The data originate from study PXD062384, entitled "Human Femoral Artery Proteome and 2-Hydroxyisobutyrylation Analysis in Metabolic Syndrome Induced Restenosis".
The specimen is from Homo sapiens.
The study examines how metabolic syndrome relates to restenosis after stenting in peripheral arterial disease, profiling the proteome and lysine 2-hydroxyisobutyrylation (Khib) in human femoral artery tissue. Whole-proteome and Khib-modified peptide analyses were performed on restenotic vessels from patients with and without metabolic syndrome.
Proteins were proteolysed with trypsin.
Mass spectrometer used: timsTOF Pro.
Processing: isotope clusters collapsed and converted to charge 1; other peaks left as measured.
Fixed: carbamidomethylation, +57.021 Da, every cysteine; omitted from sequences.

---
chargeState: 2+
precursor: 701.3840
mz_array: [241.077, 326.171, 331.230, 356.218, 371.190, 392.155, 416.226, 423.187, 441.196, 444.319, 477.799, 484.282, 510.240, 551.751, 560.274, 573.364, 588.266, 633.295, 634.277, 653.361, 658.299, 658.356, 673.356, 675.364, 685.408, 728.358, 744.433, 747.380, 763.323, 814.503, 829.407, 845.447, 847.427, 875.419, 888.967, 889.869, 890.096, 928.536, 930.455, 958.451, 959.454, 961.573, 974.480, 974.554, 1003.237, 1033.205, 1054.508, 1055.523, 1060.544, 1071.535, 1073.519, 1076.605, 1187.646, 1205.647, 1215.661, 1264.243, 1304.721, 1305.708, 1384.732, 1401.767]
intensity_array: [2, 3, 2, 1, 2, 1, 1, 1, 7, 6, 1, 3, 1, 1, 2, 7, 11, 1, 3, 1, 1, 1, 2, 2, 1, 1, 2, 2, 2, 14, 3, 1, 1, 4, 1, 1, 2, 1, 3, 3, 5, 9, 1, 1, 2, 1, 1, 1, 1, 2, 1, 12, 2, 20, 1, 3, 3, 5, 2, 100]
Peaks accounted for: 326.171 is b(3); 331.230 is y(3); 356.218 is int. ELL; 371.190 is int. IQE; 423.187 is b(4)-H2O; 441.196 is b(4); 444.319 is y(4); 560.274 is a(5); 573.364 is y(5); 588.266 is b(5); 814.503 is y(7); 829.407 is b(7); 930.455 is a(8); 958.451 is b(8); 961.573 is y(8); 1054.508 is b(9)-NH3; 1071.535 is b(9); 1076.605 is y(9); 1187.646 is y(10)-H2O; 1205.647 is y(10); 1304.721 is y(11); 1401.767 is p
Sequences that fit:
- PVEDFIQELLAK | 99%
Elemental formula: C65H104N14O20; Monoisotopic mass: 1400.7551 Da; Share of listed intensity explained: 76%; Bonds covered: 8 of 11; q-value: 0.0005; Protein: Protein phosphatase 1 regulatory subunit 14A (PPP1R14A, Q96A00); Observed mass: 1400.753 Da